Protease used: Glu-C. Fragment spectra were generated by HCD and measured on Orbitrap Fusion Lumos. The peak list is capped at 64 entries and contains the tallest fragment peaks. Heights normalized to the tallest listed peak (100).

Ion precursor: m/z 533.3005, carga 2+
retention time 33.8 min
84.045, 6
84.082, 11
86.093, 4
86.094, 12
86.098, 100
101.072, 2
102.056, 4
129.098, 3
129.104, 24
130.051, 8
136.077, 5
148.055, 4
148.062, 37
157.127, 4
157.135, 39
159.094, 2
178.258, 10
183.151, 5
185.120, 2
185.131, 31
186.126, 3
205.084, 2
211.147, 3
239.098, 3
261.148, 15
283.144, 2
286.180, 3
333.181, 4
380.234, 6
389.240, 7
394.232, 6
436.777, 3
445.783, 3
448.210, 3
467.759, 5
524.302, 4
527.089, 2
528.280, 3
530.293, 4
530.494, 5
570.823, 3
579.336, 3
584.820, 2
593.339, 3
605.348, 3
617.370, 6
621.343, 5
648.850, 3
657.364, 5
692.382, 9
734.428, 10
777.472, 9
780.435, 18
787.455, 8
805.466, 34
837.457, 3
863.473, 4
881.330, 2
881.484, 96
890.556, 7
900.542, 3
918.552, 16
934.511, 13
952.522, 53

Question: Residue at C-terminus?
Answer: It is glutamate (E).

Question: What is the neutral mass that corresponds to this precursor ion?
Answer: The expression (m/z − 1.00728) × 2 evaluates to 1064.586 Da.

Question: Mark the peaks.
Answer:
ion	m/z
y(1) +E	148.06
y(2) +L	261.15
y(5) +RSL	617.37
y(6) +Y	780.44
y(7) +T	881.48
y(8) +A	952.52
b(2) +IA	185.13
b(3) +T	286.18
b(5) +YR	605.35
b(6) +S	692.38
b(7) +L	805.47
b(8) +L	918.55
y(1)-H2O	130.05
y(7)-H2O	863.47
y(8)-H2O	934.51
y(8)-H2O^2	467.76
b(7)-H2O	787.46
b(7)-H2O^2	394.23
b(8)-H2O	900.54
a(2)	157.14
a(7)	777.47
a(8)	890.56
precursor-H2O^2	524.30
E-H2O immonium	84.05
L/I immonium	86.10
E immonium	102.06
Y immonium	136.08

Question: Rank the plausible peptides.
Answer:
  IATYRSLLE: 99%

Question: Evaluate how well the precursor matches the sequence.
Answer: The m/z calculates to 533.3006, so the error is -0.2 ppm.

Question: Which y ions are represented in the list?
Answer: y1, y2, y5, y6, y7 and y8.